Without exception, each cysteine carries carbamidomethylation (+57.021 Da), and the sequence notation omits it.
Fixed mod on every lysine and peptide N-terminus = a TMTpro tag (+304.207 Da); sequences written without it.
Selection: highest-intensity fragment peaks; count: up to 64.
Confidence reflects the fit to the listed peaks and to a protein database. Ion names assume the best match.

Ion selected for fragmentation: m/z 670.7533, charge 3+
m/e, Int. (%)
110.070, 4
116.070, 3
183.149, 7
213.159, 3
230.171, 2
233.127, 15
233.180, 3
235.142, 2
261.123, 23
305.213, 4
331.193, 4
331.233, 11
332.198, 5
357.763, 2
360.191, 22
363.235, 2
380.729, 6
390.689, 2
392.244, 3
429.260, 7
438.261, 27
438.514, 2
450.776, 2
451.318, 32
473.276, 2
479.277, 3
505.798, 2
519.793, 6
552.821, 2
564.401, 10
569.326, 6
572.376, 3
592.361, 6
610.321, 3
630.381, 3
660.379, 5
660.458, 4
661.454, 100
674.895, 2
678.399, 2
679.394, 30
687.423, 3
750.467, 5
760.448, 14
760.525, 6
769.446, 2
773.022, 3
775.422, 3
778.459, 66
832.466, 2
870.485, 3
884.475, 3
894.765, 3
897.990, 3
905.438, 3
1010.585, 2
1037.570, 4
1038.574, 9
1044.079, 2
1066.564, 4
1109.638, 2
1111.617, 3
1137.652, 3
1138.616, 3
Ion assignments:
213.159 int VI
233.127 int PY-CO
261.123 int PY
305.213 intact tag
331.233 y3++
360.191 int VPY
392.244 b1
451.318 y1
473.276 int PYVI
479.277 b2
564.401 y2
592.361 b3
661.454 y3
679.394 b4
750.467 a5
760.448 b5-H2O
760.525 y4
778.459 b5
1010.585 a7
1038.574 b7
1137.652 b8
Top hit: SSLSVPYVIVPLK
Confidence in the match: secure, 99%
Precursor mass error: -2.0 ppm; Intensity explained: 69%; Cleavages seen: 11 of 12; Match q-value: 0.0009; Protein: Complement C3 (C3, P01024); Location: 892-904; Residues whose order the peaks leave open: P6-Y7

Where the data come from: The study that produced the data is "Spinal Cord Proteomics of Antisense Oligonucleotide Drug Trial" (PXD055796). Sampled organism(s): Homo sapiens. Conditions of this sample: run type: fraction series; material: spinal cord tissue; extract: high-pH reversed-phase peptide fraction; fraction: 43. The digestion used trypsin. Instrument = Orbitrap Astral; fragmentation = HCD.